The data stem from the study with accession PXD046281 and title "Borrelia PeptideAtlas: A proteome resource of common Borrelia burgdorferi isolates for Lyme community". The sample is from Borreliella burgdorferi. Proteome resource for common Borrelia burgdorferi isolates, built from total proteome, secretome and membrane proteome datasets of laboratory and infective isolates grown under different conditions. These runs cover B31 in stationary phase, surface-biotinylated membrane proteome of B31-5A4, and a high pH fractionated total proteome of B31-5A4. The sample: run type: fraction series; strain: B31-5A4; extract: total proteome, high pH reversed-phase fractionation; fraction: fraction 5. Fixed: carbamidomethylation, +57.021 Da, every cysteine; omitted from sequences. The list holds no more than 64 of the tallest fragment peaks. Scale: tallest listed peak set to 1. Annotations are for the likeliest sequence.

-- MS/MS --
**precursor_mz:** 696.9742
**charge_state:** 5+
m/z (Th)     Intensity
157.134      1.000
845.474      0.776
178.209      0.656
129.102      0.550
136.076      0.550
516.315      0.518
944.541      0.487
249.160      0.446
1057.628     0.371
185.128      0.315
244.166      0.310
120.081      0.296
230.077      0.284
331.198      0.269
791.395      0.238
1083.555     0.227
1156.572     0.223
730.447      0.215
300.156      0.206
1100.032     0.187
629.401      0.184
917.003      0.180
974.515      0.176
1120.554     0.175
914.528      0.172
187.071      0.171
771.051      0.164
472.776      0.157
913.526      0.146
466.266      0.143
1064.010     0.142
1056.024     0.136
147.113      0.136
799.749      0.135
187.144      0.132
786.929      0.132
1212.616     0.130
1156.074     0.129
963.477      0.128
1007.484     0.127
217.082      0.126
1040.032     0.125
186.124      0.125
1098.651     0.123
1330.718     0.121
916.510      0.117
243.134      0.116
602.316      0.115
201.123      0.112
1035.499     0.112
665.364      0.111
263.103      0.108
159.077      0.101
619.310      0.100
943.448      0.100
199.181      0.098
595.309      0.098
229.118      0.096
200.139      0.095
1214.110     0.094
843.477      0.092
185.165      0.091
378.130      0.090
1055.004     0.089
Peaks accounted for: none
Peptide call: unassigned
Precursor neutral mass: 3479.835 Da